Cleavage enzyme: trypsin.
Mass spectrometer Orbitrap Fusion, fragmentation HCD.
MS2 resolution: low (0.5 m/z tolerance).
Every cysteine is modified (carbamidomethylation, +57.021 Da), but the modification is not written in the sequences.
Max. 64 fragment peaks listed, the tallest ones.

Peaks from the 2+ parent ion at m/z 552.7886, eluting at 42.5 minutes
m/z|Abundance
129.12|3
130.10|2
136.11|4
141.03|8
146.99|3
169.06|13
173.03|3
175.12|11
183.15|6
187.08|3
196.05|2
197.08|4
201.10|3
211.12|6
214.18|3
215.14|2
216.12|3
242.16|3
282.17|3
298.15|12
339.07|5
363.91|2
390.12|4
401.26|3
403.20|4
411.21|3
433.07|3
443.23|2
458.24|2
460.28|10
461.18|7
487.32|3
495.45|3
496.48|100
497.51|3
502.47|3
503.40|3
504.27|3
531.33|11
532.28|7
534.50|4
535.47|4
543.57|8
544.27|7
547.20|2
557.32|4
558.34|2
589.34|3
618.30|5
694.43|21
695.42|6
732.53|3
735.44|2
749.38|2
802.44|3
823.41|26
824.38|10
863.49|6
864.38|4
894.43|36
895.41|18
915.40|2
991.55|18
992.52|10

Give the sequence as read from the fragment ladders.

A precursor at m/z 552.7886 with charge 2+ means a neutral mass of 1103.563 Da.

y series from the C-terminal end, starting value H2O + H+ (19.018):
y1 175.12: +156.10 = R
y ion 460.28: +285.16 = a gap that fits E + R, or V + W (order open)
y ion 531.33: +71.05 = A
y ion 694.43: +163.10 = Y
y ion 823.41: +128.98 = E
y ion 894.43: +71.02 = A
y ion 991.55: +97.12 = P
From the last y ion to the whole peptide (MH+): 113.02 = L/I

The b-ion series, read from the N-terminus, with a start of 1.007 (one proton):
b2 211.12: +210.11 = a gap that fits L/I + P (order open)
b3 282.17: +71.05 = A
b4 411.21: +129.04 = E

Together the steps give LPAEYA<285.16>R, with each open stretch written as its mass. Leu and Ile weigh the same, so both are written L.

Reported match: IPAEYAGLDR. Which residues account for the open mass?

285.16 = GLD (calculated 285.132)
The whole peptide comes to 1103.561 Da, against 1103.563 measured.

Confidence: near certain
Peak labels:
mz,ion
136.11,imm Y
175.12,y1
183.15,a2
211.12,b2
282.17,b3
411.21,b4
443.23,y4-NH3
460.28,y4
496.48,y9++
531.33,y5
543.57,p-H2O++
694.43,y6
695.42,y6 isotope
823.41,y7
824.38,y7 isotope
894.43,y8
895.41,y8 isotope
991.55,y9
992.52,y9 isotope